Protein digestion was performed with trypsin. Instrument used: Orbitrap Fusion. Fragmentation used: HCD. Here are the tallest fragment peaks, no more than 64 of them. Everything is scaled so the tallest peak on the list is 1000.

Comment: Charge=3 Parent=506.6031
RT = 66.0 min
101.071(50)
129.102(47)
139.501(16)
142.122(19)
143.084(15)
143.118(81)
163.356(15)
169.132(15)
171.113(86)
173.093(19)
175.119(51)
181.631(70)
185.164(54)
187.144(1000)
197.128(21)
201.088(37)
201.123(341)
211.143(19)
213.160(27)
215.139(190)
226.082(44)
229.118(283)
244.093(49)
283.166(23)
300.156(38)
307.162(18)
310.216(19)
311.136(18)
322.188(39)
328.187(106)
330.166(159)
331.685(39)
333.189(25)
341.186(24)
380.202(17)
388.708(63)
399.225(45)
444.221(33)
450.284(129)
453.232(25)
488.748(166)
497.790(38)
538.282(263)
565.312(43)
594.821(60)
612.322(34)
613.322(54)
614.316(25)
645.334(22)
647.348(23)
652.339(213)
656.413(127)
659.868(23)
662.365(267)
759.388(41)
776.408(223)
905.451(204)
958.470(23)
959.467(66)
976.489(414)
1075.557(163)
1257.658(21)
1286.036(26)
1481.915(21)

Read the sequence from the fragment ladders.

Precursor (3+) at m/z 506.6031: neutral mass 1516.787 Da.

y ions read from the C-terminal end; the starting point is water plus a proton (19.018):
y1 175.119: +156.101 = R
y2 322.188: +147.069 = F
y3 450.284: +128.096 = K
y4 565.312: +115.028 = D
y5 662.365: +97.053 = P
y6 776.408: +114.043 = N
y7 905.451: +129.043 = E
y8 976.489: +71.038 = A
y9 1075.557: +99.068 = V
End of the y ladder to MH+: 442.24 = an unread stretch

b series from the N-terminal end, starting value H+ (1.007):
b2 215.139: +214.132 = a gap consistent with L/I + T
b3 330.166: +115.027 = D

b 330.166 plus y 1075.557 differs from the neutral mass plus two protons by 113.08 = L/I

Reading, N- to C-terminus: <gap 214.132>DLVAENPDKFR (unresolved stretches are given as masses). I and L are not distinguished.

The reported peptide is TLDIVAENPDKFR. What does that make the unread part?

Gap 214.132 -> TL (214.132)
Calculated mass 1516.789 Da; observed 1516.787 Da.

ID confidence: confident
Ions assigned: 187.144 -> a2, 976.489 -> y8, 201.123 -> internal LD-CO, 229.118 -> internal LD, 662.365 -> y5, 538.282 -> y9^2+, 776.408 -> y6, 652.339 -> y11^2+, 905.451 -> y7, 215.139 -> b2, 488.748 -> y8^2+, 1075.557 -> y9, 330.166 -> b3, 450.284 -> y3, 328.187 -> internal DIV, 171.113 -> internal VA, 143.118 -> internal VA-CO, 959.467 -> y8-NH3, 388.708 -> y6^2+, 594.821 -> y10^2+, 185.164 -> internal IV-CO, 175.119 -> y1, 244.093 -> internal EN, 399.225 -> internal DIVA, 226.082 -> internal EN-H2O, 565.312 -> y4, 759.388 -> y6-NH3, 322.188 -> y2, 331.685 -> y5^2+, 300.156 -> internal VAE, 201.088 -> internal AE, 444.221 -> y7-H2O^2+, 213.160 -> internal IV, 453.232 -> y7^2+, 341.186 -> internal PDK, 958.470 -> y8-H2O, 645.334 -> y5-NH3, 197.128 -> b2-H2O, 173.093 -> internal AE-CO